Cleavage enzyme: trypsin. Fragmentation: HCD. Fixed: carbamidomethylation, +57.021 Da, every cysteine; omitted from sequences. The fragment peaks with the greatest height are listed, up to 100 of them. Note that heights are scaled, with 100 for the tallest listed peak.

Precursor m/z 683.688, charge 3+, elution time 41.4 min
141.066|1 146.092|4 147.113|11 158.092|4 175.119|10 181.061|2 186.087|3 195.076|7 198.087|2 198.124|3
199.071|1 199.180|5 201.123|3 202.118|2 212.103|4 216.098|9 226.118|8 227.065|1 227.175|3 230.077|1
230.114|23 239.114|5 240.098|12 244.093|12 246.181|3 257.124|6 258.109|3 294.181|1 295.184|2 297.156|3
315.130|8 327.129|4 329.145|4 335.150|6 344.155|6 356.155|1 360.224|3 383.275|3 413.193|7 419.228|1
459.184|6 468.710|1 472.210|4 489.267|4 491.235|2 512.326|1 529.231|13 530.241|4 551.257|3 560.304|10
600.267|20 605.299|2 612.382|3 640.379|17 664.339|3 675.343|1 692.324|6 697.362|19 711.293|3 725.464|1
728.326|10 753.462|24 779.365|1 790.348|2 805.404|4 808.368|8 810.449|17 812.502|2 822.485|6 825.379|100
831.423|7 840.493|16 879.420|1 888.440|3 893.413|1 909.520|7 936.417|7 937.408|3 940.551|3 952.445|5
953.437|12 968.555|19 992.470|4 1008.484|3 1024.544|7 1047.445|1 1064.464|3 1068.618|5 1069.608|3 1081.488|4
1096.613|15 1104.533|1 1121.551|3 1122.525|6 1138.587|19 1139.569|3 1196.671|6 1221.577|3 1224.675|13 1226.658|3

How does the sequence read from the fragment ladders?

With a charge of 3+, the precursor at m/z 683.688 amounts to 2048.042 Da as a neutral molecule.

Starting from water plus a proton (19.018), the y series reads from the C-terminus:
y1 175.119: +156.101 = R
y2 335.150: +160.031 = C(+57.02)
y3 472.210: +137.060 = H
y4 529.231: +57.021 = G
y5 600.267: +71.036 = A
y6 728.326: +128.059 = Q
y7 825.379: +97.053 = P
y8 953.437: +128.058 = Q
y9 1081.488: +128.051 = Q
Intact peptide (MH+) less the final y ion: 967.56 = a gap (residues unknown)

Starting from a proton (1.007), the b series reads from the N-terminus:
b2 227.175: +226.168 = a gap consistent with L/I + L/I
b3 383.275: +156.100 = R
b5 640.379: +257.104 = possibly A + W, or E + Q (order not shown)
b6 753.462: +113.083 = L/I
b7 840.493: +87.031 = S
b8 968.555: +128.062 = Q
b9 1096.613: +128.058 = Q
b10 1224.675: +128.062 = Q

These singly charged ions give only part of the sequence: [226.168]R[257.104]LSQQQPQAGHCR. L stands for leucine or isoleucine, which have the same mass.

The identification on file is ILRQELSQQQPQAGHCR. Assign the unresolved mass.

226.168: IL, 226.168 by calculation
257.104: QE, 257.101 by calculation
Calculated mass 2048.033 Da; observed 2048.042 Da.

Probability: 99%
Peak annotations: y1-NH3 (158.092) | y1 (175.119) | SQ-H2O internal (198.087) | QP-CO internal (198.124) | a2 (199.180) | LS internal (201.123) | SQ internal (216.098) | QP internal (226.118) | b2 (227.175) | QE-CO internal (230.114) | QE-H2O internal (240.098) | QQ internal (257.124) | QE internal (258.109) | PQA internal (297.156) | y2 (335.150) | SQQ internal (344.155) | y6-NH3++ (356.155) | b3 (383.275) | y7++ (413.193) | y8-NH3++ (468.710) | y3 (472.210) | PQAGH internal (491.235) | y4 (529.231) | y5 (600.267) | a5 (612.382) | b5 (640.379) | y6-NH3 (711.293) | a6 (725.464) | y6 (728.326) | b6 (753.462) | a7 (812.502) | b7-H2O (822.485) | y7 (825.379) | b7 (840.493) | y8-NH3 (936.417) | y8 (953.437) | b8 (968.555) | y9-NH3 (1064.464) | a9 (1068.618) | y9 (1081.488) | b9 (1096.613) | a10 (1196.671) | b10 (1224.675)